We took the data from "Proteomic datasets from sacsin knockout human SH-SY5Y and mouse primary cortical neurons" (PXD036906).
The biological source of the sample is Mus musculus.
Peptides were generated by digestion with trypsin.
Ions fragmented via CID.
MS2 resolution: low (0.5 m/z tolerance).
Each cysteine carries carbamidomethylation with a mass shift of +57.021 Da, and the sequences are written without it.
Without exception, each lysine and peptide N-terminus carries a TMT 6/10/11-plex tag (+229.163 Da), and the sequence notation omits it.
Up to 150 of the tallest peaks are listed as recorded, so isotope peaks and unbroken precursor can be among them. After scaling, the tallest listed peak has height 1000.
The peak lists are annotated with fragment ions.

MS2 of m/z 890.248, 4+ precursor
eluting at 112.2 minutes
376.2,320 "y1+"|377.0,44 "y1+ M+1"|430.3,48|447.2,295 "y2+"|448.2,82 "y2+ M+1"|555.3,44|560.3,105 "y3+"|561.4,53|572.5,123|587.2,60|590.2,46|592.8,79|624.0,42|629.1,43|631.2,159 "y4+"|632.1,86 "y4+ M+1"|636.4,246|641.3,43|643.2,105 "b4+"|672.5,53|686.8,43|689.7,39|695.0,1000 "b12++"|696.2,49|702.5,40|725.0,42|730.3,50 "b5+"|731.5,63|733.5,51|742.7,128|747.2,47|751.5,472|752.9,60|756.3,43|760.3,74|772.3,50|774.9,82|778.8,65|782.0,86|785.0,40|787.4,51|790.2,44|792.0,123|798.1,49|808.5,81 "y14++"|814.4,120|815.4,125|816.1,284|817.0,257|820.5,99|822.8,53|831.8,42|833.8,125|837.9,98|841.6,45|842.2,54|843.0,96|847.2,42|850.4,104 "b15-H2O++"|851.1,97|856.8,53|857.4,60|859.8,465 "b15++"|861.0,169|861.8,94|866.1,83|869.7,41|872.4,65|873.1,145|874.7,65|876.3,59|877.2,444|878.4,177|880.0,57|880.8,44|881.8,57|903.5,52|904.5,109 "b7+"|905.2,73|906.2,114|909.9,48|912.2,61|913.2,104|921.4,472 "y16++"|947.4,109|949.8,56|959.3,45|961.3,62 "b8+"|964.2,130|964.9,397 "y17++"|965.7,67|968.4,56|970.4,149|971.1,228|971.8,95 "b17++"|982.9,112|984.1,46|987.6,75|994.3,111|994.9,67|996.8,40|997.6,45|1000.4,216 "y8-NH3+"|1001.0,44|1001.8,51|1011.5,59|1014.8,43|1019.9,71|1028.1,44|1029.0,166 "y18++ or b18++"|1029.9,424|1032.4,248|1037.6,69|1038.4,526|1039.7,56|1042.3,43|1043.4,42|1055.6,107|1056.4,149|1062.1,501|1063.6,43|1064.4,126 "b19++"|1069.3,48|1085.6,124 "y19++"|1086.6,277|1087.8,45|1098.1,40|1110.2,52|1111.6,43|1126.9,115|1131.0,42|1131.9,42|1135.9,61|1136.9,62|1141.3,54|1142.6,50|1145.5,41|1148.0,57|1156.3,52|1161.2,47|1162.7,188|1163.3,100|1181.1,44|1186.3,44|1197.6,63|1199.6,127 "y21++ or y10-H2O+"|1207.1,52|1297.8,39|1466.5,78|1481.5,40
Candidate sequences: {"LSNVSSSGSINLLESPQLATLAEDVTAALAK": 0.99}
Modified residues: only the fixed ones
Chemical formula: C149[13C]8H267N37[15N]2O53
Calculated mass: 3556.9606 Da
Share of listed intensity explained: 29%
Backbone bonds with an ion: 13 of 30
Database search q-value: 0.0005
Protein: Microtubule-associated protein 2 (Map2, P20357)
Protein's organism: Mus musculus
Measured neutral mass: 3556.963 Da
Residues the ladder does not order: L1-V4, S9-L12, L13-E14, P16-Q17, L18-A19, T20-A27